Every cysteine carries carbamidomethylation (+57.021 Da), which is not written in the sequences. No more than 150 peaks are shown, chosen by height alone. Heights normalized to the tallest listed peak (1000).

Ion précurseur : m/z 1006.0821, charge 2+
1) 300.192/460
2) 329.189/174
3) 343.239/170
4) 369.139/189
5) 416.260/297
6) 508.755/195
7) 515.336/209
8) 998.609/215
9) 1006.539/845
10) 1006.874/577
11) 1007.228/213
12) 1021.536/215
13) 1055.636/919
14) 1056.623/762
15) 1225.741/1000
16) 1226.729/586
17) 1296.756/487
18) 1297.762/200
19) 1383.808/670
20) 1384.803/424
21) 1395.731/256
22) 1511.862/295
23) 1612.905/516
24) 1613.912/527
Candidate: TVVVTGASAGIGEALAVVLAGR
Posterior probability: 90%
Modifications: none | Formula: C88H155N25O28 | Theoretical neutral mass: 2010.1473 Da | Mass error: +1.1 ppm | Backbone bonds with an ion: 10 of 21 | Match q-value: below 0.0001 | Protein's organism: Myxococcus xanthus | Precursor neutral mass: 2010.150 Da | Residues the ladder does not order: T1-V3, G6-A7, G10-I11, E13-V17, L19-R22
Fragment matches: 300.192 b(3), 416.260 y(4), 515.336 y(5), 998.609 y(10), 1055.636 y(11), 1225.741 y(13), 1296.756 y(14), 1297.762 y(14) M+1, 1383.808 y(15), 1384.803 y(15) M+1, 1511.862 y(17), 1612.905 y(18), 1613.912 y(18) M+1

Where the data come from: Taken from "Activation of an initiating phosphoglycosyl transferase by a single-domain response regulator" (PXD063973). This one is from Myxococcus xanthus DK 1622. The sample: strain: DK1622 background; material: cells. The proteins underwent trypsin digestion. Setup: Orbitrap Exploris 480, HCD.